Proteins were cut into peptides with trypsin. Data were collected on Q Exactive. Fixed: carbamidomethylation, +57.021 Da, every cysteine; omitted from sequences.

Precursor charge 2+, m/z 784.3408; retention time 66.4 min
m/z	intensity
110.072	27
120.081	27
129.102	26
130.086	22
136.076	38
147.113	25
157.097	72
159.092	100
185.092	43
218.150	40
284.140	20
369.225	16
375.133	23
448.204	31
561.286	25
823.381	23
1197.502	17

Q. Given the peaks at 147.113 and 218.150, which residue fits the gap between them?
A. A gap of 71.037 fits alanine (A), residue mass 71.037.

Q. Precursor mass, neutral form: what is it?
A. Mass (neutral) 1566.667 Da, computed as (m/z − 1.00728) × 2.

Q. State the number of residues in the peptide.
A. 13 residues long.

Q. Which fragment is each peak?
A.
y1 147.11
y2 218.15
y4 448.20
y5 561.29
y7 823.38
y10 1197.50
b2 185.09
y1-H2O 129.10
y1-NH3 130.09
a2 157.10
PW internal 284.14
CDV internal 375.13
imm F 120.08
imm W 159.09

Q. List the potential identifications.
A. SPWCDVFDIDDAK (99%)

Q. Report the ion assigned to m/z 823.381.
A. The ion observed at m/z 823.381 is y7. It represents the last 7 residues (FDIDDAK), charge 1+.

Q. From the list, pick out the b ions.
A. b2.

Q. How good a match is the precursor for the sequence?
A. By calculation the m/z is 784.3403, which means an error of +0.6 ppm.